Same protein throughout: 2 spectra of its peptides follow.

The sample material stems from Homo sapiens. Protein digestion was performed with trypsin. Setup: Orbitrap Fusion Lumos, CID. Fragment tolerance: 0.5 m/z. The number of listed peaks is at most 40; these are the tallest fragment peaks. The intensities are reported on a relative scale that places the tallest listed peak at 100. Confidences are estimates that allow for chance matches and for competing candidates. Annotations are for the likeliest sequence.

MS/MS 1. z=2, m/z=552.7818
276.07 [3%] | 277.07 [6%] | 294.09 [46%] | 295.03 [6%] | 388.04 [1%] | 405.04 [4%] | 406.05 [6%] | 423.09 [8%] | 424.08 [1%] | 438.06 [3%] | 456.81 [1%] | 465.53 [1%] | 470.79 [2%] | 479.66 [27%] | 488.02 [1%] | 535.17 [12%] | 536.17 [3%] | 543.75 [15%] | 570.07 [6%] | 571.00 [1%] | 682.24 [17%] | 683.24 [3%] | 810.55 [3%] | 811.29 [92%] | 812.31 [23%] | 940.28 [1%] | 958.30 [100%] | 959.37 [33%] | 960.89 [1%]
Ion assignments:
294.09  y_2
423.09  y_3
570.07  y_4
535.17  b_3
682.24  b_4
811.29  b_5
958.30  b_6
276.07  y_2-H2O
277.07  y_2-NH3
405.04  y_3-H2O
406.05  y_3-NH3
543.75  prec-H2O²⁺
424.08  y_3 M+1
536.17  b_3 M+1
571.00  y_4 M+1
683.24  b_4 M+1
812.31  b_5 M+1
959.37  b_6 M+1
What it could be: {"(+229.16)-TGFFEFQ": "99%"}

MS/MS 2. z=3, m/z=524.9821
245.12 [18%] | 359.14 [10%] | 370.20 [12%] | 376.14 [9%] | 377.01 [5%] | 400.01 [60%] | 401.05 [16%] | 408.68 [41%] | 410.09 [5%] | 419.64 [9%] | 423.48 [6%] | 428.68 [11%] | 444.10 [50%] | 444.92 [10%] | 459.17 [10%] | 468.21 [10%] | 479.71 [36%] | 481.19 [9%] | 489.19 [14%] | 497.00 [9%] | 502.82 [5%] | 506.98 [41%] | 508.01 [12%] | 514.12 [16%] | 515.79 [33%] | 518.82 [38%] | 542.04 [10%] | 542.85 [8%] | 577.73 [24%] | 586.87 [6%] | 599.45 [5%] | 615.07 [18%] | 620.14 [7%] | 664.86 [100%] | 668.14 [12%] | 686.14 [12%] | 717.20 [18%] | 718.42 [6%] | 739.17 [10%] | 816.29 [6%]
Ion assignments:
245.12  y_2
514.12  y_4
615.07  y_5
686.14  y_6
428.68  y_8²⁺
717.20  b_4
816.29  b_5
408.68  b_5²⁺
444.10  b_6²⁺
479.71  b_7²⁺
586.87  b_9²⁺
664.86  b_10²⁺
497.00  y_4-NH3
370.20  y_7-H2O²⁺
419.64  y_8-H2O²⁺
577.73  b_9-H2O²⁺
518.82  prec-H2O³⁺
What it could be: {"(+229.16)-NIFLVAATLRPE": "99%"}

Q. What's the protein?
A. Leucine--tRNA ligase, cytoplasmic (LARS1, Q9P2J5).

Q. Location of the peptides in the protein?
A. NIFLVAATLRPE (286-297), TGFFEFQ (823-829).

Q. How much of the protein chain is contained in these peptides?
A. 19 of 1176 residues (2%).